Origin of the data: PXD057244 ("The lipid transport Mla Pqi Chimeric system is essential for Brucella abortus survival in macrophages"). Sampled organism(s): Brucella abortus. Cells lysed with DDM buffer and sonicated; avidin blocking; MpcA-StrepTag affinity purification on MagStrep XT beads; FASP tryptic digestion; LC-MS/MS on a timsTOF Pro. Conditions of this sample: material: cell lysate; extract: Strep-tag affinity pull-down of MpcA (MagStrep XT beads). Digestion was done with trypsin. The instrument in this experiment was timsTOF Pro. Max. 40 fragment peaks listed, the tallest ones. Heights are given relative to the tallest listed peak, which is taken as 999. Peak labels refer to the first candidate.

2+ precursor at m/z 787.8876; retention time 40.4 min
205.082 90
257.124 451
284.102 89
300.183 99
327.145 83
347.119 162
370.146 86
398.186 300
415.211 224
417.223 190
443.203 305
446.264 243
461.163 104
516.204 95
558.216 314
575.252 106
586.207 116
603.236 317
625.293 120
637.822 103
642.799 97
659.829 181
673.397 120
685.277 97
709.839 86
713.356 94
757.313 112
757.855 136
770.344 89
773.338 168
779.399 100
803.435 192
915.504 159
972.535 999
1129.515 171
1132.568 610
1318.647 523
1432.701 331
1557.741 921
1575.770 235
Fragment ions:
  446.264 y_4
  673.397 y_6
  915.504 y_8
  972.535 y_9
  1132.568 y_10
  1318.647 y_11
  659.829 y_11++
  1432.701 y_12
  257.124 b_3
  443.203 b_4
  603.236 b_5
  773.338 b_7
  1129.515 b_10
  586.207 b_5-NH3
  415.211 a_4
  347.119 int(WC[+57.0215])
  461.163 int(NWC[+57.0215])
Call: AANWC[+57.0215]GLENLDLAK (confidence 99%)
Modifications: carbamidomethylation on C5
Monoisotopic mass: 1573.7559 Da
Precursor mass error: +3.0 ppm
Cleavages seen: 8 of 13
Protein: Carbamoyl phosphate synthase small chain (carA, Q57C28)
Position in protein: 166-179
Organism: Brucella abortus
Observed mass: 1573.761 Da